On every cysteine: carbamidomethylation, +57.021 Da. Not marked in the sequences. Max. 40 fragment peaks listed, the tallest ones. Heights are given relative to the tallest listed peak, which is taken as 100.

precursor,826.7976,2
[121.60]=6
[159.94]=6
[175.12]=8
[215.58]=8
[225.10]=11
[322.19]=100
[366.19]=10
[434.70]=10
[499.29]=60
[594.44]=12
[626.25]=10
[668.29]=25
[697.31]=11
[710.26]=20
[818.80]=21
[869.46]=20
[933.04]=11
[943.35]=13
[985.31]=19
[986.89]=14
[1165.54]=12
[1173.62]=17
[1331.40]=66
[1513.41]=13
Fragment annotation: 175.12 [y1] | 322.19 [y2] | 668.29 [y5] | 710.26 [b5] | 985.31 [b7] | 1331.40 [b10]
Match: RYDCDCDCADFR
How sure: probable, 90%
Alternatives: none
Calculated mass: 1651.5814 Da | Share of listed intensity explained: 48% | Bonds covered: 4 of 11 | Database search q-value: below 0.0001 | Taxon: Mus musculus | Stretches of unproven order: R1-D5, C6-D7, C8-D10

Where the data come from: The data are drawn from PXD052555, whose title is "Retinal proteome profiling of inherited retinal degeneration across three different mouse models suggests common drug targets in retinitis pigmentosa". The sample material stems from Mus musculus. The sample: material: retina; genotype: wild type; health: healthy; time: postnatal day 38; setting: dark rearing to postnatal day 28, then cyclic light rearing for 9 days; sex: male. The protease here was trypsin. The instrument in this experiment was Q Exactive; ions were fragmented by HCD.